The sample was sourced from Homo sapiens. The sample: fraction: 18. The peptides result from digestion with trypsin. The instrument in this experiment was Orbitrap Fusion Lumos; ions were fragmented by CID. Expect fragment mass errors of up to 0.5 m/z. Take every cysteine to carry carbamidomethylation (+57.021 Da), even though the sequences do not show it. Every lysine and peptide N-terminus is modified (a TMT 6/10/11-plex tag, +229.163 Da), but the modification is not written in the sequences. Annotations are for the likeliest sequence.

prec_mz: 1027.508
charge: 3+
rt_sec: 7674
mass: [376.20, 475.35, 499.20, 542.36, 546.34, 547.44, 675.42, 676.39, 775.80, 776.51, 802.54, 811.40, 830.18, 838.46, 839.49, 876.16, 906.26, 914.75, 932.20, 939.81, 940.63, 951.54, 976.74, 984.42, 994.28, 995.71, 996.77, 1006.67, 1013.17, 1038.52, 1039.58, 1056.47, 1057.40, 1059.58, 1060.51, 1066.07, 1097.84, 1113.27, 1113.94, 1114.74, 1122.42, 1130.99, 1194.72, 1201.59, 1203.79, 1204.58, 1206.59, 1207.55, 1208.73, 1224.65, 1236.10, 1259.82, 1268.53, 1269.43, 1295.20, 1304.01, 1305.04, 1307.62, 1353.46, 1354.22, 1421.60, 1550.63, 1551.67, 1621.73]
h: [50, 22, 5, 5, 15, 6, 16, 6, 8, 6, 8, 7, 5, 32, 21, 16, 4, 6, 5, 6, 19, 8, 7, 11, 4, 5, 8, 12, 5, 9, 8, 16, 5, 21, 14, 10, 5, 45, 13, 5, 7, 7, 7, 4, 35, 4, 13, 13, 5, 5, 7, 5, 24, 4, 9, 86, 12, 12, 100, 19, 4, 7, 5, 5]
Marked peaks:
1353.46 b21++
1304.01 b20++
376.20 y1
1113.27 b17-H2O++
1203.79 b18++
838.46 y5
1268.53 b19++
475.35 y2
1059.58 b7
839.49 y5 isotope
940.63 b14++
876.16 b13++
1056.47 b16-H2O++
675.42 y4
546.34 y3
1060.51 b7 isotope
1206.59 b8
1307.62 b9
1038.52 y7
802.54 b12-H2O++
1039.58 y7 isotope
951.54 y6
775.80 b11++
1194.72 b18-H2O++
811.40 b12++
1550.63 b11
676.39 y4 isotope
547.44 y3 isotope
1621.73 b12
1551.67 b11 isotope
542.36 b3
1421.60 b10
1201.59 y8
Best candidate: QIACDELFTNEAEEYSLYEAVK
Probability: 99%
Runners-up: -
Calculated monoisotopic mass: 3079.5102 Da
Matched intensity: 74%
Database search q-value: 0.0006
Source protein: Ubiquitin thioesterase otulin (OTULIN, Q96BN8)
Residues: 212-233
Organism: Homo sapiens
Observed mass: 3079.502 Da
Order not fixed by the main ion series: Q1-A3, C4-L7